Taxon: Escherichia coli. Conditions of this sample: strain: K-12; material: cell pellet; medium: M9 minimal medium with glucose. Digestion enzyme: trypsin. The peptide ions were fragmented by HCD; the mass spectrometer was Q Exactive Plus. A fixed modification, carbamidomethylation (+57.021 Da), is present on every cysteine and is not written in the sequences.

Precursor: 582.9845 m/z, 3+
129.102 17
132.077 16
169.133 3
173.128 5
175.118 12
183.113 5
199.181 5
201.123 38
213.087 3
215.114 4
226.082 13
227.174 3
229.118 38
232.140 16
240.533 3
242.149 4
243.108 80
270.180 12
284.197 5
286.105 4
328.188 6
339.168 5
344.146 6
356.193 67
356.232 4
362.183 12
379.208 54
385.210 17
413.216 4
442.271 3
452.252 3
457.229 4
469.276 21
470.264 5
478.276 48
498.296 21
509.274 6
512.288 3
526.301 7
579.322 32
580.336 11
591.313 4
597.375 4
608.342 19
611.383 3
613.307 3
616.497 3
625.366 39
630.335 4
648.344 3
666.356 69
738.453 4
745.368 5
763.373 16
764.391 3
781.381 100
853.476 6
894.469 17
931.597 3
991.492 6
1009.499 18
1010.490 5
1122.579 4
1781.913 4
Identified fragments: y1 (175.118), y2 (232.140), y3 (379.208), y4 (478.276), y5 (579.322), y6 (666.356), y7 (781.381), y8 (894.469), y9 (1009.499), y10 (1122.579), b2 (243.108), b3 (356.193), b4 (469.276), b5 (526.301), b6 (625.366), b7 (738.453), b8 (853.476), y3-NH3 (362.183), y6-H2O (648.344), y7-H2O (763.373), y9-H2O (991.492), b2-NH3 (226.082), b3-NH3 (339.168), b4-NH3 (452.252), b5-NH3 (509.274), b6-NH3 (608.342), a2 (215.114), a6 (597.375), TV-CO internal (173.128), TV-H2O internal (183.113), II-CO internal (199.181), TV internal (201.123), II internal (227.174), LD internal (229.118), QI internal (242.149), IGV internal (270.180), IIG internal (284.197), VLD internal (328.188), DID internal (344.146), GVLD internal (385.210), LDID internal (457.229)
Proposed peptide: NQIIGVLDIDSTVFGR (0.99)
Chemical formula: C77H127N21O25
Calculated mass: 1745.9312 Da
Intensity explained: 86%
Cleavages seen: 14 of 15
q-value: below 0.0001
Protein match: Free methionine-R-sulfoxide reductase (msrC, P76270)
Protein positions: 116-131
Species: Escherichia coli
Neutral mass: 1745.932 Da
Stretches of unproven order: N1-Q2